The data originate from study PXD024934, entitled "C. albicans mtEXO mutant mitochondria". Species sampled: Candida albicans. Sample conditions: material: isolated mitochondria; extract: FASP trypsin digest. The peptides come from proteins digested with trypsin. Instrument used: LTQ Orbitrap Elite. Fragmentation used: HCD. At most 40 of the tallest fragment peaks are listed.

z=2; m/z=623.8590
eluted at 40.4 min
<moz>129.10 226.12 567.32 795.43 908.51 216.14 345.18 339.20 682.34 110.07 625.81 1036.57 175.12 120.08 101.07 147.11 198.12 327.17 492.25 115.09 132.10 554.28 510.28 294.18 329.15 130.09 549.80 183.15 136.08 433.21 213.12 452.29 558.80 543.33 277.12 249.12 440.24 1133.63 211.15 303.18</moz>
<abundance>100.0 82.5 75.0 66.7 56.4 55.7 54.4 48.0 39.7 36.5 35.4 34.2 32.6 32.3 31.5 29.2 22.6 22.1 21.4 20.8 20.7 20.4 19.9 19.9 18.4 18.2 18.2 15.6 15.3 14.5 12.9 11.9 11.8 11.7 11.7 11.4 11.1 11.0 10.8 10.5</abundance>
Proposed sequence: IPQIIQNHQR
Match confidence: 0.99
PTMs: none | Theoretical neutral mass: 1245.6942 Da | Precursor mass error: +7.4 ppm | Share of listed intensity explained: 54% | Bond coverage: 9 of 9 | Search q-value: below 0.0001 | From protein: Uncharacterized protein (CAALFM_C209870WA, Q59YG2) | Taxon: Candida albicans | Observed mass: 1245.703 Da | Stretches of unproven order: none
Fragment matches: 226.12 [PQ internal]; 567.32 [y9^2+]; 795.43 [y6]; 908.51 [y7]; 339.20 [b3]; 682.34 [y5]; 110.07 [imm H]; 1036.57 [y8]; 175.12 [y1]; 101.07 [imm Q]; 198.12 [PQ-CO internal]; 554.28 [y4]; 510.28 [y8-NH3^2+]; 183.15 [a2]; 452.29 [b4]; 558.80 [y9-NH3^2+]; 440.24 [y3]; 1133.63 [y9]; 211.15 [b2]; 303.18 [y2]